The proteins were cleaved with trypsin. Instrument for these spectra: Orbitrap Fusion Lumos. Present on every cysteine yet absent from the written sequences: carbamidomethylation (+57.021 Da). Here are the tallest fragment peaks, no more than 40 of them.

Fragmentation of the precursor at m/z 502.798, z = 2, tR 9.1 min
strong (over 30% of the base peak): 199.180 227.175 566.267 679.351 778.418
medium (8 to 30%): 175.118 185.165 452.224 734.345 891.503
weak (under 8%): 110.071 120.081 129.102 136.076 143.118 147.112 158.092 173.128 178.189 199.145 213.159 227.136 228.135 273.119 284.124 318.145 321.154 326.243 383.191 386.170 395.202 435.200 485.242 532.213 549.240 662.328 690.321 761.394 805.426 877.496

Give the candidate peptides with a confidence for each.
ILVLNGGYR [0.99]

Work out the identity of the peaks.
y7: 778.418
y6: 679.351
a2: 199.180
b2: 227.175
y5: 566.267
y8: 891.503
y4: 452.224
int(LV-CO): 185.165
y1: 175.118
b3: 326.243
int(LV): 213.159
y5-NH3: 549.240
y6-NH3: 662.328
y7-NH3: 761.394
imm(Y): 136.076
y4-NH3: 435.200
y1-NH3: 158.092
y3: 395.202
int(LN): 228.135
y2-NH3: 321.154

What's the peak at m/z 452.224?
The peak at m/z 452.224 comes from y4, that is, the last 4 residues (GGYR), charge 1+.

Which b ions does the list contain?
b2 and b3.